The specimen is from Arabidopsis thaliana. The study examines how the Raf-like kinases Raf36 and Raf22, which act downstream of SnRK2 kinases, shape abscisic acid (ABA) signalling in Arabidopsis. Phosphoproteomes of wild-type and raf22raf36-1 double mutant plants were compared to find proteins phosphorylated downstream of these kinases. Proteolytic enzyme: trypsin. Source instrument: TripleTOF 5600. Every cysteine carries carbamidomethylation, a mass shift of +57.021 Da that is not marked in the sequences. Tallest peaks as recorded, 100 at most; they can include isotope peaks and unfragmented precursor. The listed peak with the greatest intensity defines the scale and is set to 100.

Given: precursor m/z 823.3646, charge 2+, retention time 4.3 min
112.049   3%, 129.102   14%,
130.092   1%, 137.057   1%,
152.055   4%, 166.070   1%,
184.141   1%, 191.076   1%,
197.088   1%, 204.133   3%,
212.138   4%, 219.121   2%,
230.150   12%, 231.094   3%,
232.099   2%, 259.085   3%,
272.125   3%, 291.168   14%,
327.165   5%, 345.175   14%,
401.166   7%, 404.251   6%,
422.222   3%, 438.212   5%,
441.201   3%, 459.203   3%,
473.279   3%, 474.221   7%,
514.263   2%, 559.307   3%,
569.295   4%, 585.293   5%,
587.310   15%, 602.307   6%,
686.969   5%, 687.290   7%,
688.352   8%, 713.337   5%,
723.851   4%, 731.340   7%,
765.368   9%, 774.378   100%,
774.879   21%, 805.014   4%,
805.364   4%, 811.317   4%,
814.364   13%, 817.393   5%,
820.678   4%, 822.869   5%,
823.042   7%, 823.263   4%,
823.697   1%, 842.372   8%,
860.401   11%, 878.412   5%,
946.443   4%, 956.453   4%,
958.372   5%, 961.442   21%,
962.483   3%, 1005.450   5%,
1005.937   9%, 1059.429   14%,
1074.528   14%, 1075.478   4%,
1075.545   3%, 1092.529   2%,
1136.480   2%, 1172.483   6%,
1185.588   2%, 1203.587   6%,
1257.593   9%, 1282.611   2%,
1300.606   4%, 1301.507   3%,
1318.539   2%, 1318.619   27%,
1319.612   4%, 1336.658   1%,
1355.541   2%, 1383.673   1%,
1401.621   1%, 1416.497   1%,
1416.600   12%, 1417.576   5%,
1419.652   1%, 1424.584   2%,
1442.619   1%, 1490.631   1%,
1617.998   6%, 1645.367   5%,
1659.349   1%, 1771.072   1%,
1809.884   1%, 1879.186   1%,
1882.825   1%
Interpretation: TKDELTEEES(+79.97)LSGK
Confidence: high
Monoisotopic mass: 1644.7131 Da
Bond coverage: 11 of 13
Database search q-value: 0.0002
What each peak is: prec-H3PO4++ at 774.38, y12-H3PO4+ at 1318.62, y9-H3PO4+ at 961.44, prec-H3PO4++ 13C at 774.88, b5+ at 587.31, y3+ at 291.17, b3+ at 345.18, y9+ at 1059.43, y10-H3PO4+ at 1074.53, y1-H2O+ at 129.10, prec-H2O++ at 814.36, y12+ at 1416.60, b2+ at 230.15, y8-H3PO4+ at 860.40, b11-H3PO4+ at 1257.59, b6+ at 688.35, b4+ at 474.22, y11-H3PO4+ at 1203.59, y6-H3PO4+ at 602.31, y4+ at 404.25, y8+ at 958.37, b3-H2O+ at 327.17, b7+ at 817.39, y7-H2O+ at 811.32, b9+ at 1075.48, b2-H2O+ at 212.14, b8+ at 946.44, y12-H3PO4+ 13C at 1319.61, b5-H2O+ at 569.30, y13-H3PO4++ at 723.85, a5+ at 559.31, y2+ at 204.13, y5-H3PO4+ at 473.28, b11+ at 1355.54, b12-H2O+ at 1424.58, b12+ at 1442.62, b13-H3PO4+ at 1401.62